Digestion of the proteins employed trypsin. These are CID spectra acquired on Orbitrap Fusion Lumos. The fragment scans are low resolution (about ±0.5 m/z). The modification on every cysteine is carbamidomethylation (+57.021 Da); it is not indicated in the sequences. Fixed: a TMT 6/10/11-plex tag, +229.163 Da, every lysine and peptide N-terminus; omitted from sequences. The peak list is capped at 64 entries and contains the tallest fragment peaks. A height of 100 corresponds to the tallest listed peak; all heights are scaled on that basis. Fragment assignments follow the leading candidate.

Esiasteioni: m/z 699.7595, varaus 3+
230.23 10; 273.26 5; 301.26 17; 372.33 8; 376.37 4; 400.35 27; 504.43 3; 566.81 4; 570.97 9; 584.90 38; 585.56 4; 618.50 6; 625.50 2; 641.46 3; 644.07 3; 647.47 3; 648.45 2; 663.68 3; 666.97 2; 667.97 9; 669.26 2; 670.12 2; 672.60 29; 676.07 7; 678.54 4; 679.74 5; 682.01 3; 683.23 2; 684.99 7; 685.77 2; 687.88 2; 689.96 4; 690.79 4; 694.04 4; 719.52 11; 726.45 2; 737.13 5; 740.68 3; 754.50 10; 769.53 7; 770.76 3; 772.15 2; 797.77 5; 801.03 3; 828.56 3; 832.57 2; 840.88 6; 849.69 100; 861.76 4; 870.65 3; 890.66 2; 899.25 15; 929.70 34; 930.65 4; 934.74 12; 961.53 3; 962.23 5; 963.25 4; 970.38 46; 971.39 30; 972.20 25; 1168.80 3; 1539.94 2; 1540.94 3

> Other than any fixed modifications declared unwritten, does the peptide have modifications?
Negative.

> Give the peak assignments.
376.37	y1
504.43	y2
618.50	y3
719.52	y4
832.57	y5
929.70	y6
644.07	y7++
672.60	y8++
737.13	y9++
801.03	y10++
849.69	y11++
899.25	y12++
301.26	b1
400.35	b2
625.50	b4
754.50	b5
1168.80	b7
584.90	b7++
689.96	b9++
740.68	b10++
797.77	b11++
861.76	b12++
273.26	a1
372.33	a2
930.65	y6 13C

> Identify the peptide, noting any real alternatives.
1. AVPQEGKPITNQK	99%